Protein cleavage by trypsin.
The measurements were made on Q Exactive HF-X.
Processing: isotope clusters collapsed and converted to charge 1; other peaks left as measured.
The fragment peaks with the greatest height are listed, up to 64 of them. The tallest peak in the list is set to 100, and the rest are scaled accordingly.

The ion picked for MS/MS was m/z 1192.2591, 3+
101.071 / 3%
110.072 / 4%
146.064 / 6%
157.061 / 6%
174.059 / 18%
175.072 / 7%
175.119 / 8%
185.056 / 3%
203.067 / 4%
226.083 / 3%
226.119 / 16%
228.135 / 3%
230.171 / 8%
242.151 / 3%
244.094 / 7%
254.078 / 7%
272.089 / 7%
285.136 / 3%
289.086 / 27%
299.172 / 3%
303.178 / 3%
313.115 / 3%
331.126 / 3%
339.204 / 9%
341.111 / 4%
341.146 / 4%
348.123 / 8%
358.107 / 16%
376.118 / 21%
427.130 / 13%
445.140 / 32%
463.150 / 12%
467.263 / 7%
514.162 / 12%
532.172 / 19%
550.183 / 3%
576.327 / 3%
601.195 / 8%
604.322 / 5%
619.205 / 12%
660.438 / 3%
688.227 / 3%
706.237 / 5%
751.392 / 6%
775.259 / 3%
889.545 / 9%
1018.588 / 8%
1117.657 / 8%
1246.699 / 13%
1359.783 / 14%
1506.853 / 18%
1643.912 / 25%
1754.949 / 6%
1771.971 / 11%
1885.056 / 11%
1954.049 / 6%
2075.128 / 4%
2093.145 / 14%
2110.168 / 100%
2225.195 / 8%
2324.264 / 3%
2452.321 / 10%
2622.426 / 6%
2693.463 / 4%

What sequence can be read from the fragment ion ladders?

A precursor at m/z 1192.2591 with charge 3+ means a neutral mass of 3573.755 Da.

y-ion ladder, read starting at the C-terminus, from H2O plus a proton (19.018):
y1 175.119: +156.101 = R
y2 303.178: +128.059 = Q
y3 660.438: +357.260 = K(+229.16)
y5 889.545: +229.107 = a gap consistent with Q + T
y6 1018.588: +129.043 = E
y7 1117.657: +99.069 = V
y8 1246.699: +129.042 = E
y9 1359.783: +113.084 = L/I
y10 1506.853: +147.070 = F
y11 1643.912: +137.059 = H
y12 1771.971: +128.059 = Q
y13 1885.056: +113.085 = L/I
y15 2110.168: +225.112 = a gap consistent with P + Q
y16 2225.195: +115.027 = D
y17 2324.264: +99.069 = V
y 2452.321: +128.057 = a gap consistent with Q, or A + G
y 2622.426: +170.105 = a gap consistent with A + V, or G + L/I
y 2693.463: +71.037 = A
Interval from the last y ion to the full peptide (MH+): 881.30 = a gap (residues unknown)

The b-ion series, read from the N-terminus, with a start of 1.007 (one proton):
b1 174.059: +173.052 = M with the terminal +42.01
b2 289.086: +115.027 = D
b3 376.118: +87.032 = S
b4 463.150: +87.032 = S
b5 550.183: +87.033 = S

b 550.183 plus y 2693.463 differs from the neutral mass plus two protons by 332.12 = a gap (residues unknown)

That gives [Acetyl]-MDSSS(332.12 Da)A(170.105 Da)(128.057 Da)VD(225.112 Da)LQHFLEVE(229.107 Da)K[TMT6plex]QR; these steps do not settle the rest. L = Leu or Ile.

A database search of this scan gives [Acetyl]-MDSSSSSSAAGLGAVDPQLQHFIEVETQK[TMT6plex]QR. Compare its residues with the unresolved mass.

- SSSA: calculated 332.133, observed 332.12
- GL: calculated 170.106, observed 170.105
- GA: calculated 128.059, observed 128.057
- PQ: calculated 225.111, observed 225.112
- TQ: calculated 229.106, observed 229.107
Its calculated mass is 3573.757 Da, and the precursor gives 3573.755.

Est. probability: 99%
Peak assignments:
m/z 2110.168: y15
m/z 445.140: b4-H2O
m/z 289.086: b2
m/z 1643.912: y11
m/z 376.118: b3
m/z 532.172: b5-H2O
m/z 1506.853: y10
m/z 174.059: b1
m/z 226.119: internal-PQ
m/z 358.107: b3-H2O
m/z 2093.145: y15-NH3
m/z 1359.783: y9
m/z 1246.699: y8
m/z 619.205: b6-H2O
m/z 463.150: b4
m/z 1885.056: y13
m/z 1771.971: y12
m/z 2452.321: y19
m/z 889.545: y5
m/z 339.204: internal-PQL
m/z 175.119: y1
m/z 2225.195: y16
m/z 348.123: a3
m/z 1117.657: y7
m/z 1018.588: y6
m/z 230.171: whole tag
m/z 467.263: internal-PQLQ
m/z 175.072: internal-SS
m/z 1754.949: y12-NH3
m/z 157.061: internal-SS-H2O
m/z 2622.426: y21
m/z 751.392: internal-PQLQHF
m/z 146.064: a1
m/z 604.322: internal-PQLQH
m/z 706.237: b7-H2O
m/z 110.072: H immonium
m/z 341.146: internal-DPQ
m/z 203.067: internal-DS
m/z 2693.463: y22
m/z 101.071: Q immonium
m/z 285.136: internal-HF
m/z 228.135: internal-GLG
m/z 550.183: b5
m/z 299.172: internal-AGLG
m/z 2324.264: y17
m/z 303.178: y2
m/z 660.438: y3
m/z 242.151: internal-QL
m/z 185.056: internal-DS-H2O